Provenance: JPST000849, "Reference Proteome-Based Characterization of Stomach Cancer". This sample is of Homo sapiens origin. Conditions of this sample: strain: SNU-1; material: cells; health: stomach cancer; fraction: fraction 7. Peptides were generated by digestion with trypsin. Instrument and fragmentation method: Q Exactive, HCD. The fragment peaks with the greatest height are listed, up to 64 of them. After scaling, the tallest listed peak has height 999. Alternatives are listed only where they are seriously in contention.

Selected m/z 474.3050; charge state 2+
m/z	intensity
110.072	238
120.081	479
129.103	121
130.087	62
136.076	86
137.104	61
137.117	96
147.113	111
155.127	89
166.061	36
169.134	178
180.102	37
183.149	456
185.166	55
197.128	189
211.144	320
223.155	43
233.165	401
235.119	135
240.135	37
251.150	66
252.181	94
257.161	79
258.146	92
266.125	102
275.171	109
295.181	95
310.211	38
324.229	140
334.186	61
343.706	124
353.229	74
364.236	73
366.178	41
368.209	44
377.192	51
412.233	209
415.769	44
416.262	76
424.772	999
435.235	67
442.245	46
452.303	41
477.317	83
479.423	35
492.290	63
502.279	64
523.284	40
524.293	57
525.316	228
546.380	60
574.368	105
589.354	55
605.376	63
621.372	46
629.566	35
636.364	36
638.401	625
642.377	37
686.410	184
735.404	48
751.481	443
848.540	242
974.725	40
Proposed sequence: VPLLLHQK
Estimated probability: 99%
Elemental formula: C45H78N12O10 | Precursor error: -1.0 ppm | Backbone bonds with an ion: 7 of 7 | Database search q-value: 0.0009 | Source protein: Transcription termination factor 2 (TTF2, Q9UNY4) | Residues: 568-575 | Neutral mass: 946.595 Da | Order taken from the database: none
Fragment ions:
110.072	238	imm. H
120.081	479	?
129.103	121	y(1)-H2O
130.087	62	y(1)-NH3
136.076	86	?
137.104	61	?
137.117	96	?
147.113	111	y(1)
155.127	89	?
166.061	36	?
169.134	178	a(2)
180.102	37	?
183.149	456	int(PL-CO)
185.166	55	?
197.128	189	b(2)
211.144	320	int(PL)
223.155	43	int(LH-CO)
233.165	401	?
235.119	135	?
240.135	37	?
251.150	66	int(LH)
252.181	94	?
257.161	79	y(2)-H2O
258.146	92	y(2)-NH3
266.125	102	int(HQ)
275.171	109	y(2)
295.181	95	?
310.211	38	b(3)
324.229	140	int(PLL)
334.186	61	?
343.706	124	?
353.229	74	?
364.236	73	int(LLH)
366.178	41	?
368.209	44	?
377.192	51	?
412.233	209	y(3)
415.769	44	?
416.262	76	y(7)-NH3 2+
424.772	999	y(7) 2+
435.235	67	?
442.245	46	?
452.303	41	?
477.317	83	int(LLLH)
479.423	35	?
492.290	63	int(LLHQ)
502.279	64	?
523.284	40	?
524.293	57	?
525.316	228	y(4)
546.380	60	?
574.368	105	?
589.354	55	?
605.376	63	?
621.372	46	y(5)-NH3
629.566	35	?
636.364	36	?
638.401	625	y(5)
642.377	37	?
686.410	184	?
735.404	48	?
751.481	443	y(6)
848.540	242	y(7)
974.725	40	?